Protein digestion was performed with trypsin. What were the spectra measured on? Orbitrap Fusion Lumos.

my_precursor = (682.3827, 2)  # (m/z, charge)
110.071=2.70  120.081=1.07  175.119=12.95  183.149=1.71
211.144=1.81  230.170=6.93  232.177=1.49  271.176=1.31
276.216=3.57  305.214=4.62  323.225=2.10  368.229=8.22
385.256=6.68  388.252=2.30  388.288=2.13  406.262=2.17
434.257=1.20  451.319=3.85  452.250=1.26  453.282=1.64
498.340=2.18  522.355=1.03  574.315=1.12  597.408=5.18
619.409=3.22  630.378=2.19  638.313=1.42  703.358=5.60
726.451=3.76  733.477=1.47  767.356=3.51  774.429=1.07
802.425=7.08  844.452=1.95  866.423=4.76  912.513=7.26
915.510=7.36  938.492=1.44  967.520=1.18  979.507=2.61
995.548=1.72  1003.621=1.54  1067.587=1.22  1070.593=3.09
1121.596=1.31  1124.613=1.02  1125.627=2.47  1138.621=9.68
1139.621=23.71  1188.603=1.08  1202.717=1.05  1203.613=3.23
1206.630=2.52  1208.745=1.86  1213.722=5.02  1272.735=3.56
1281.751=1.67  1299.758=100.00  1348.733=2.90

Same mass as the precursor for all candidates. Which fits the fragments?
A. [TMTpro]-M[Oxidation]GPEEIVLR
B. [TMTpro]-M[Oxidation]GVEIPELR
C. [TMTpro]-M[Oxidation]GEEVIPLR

C, [TMTpro]-M[Oxidation]GEEVIPLR. b and y ions matched to peaks: 3 for A, 3 for B and 11 for C.

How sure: 99%
Fragment matches: {"y1": 175.12, "y3-NH3": 368.23, "b6-CH4SO": 915.51, "y8": 912.51, "b5-CH4SO": 802.43, "y3": 385.26, "b4-CH4SO": 703.36, "y5": 597.41, "b5": 866.42, "intact tag": 305.21, "y6": 726.45, "b4": 767.36, "b6": 979.51, "y4": 498.34, "b3": 638.31, "y2-NH3": 271.18, "b1": 452.25, "b3-CH4SO": 574.32}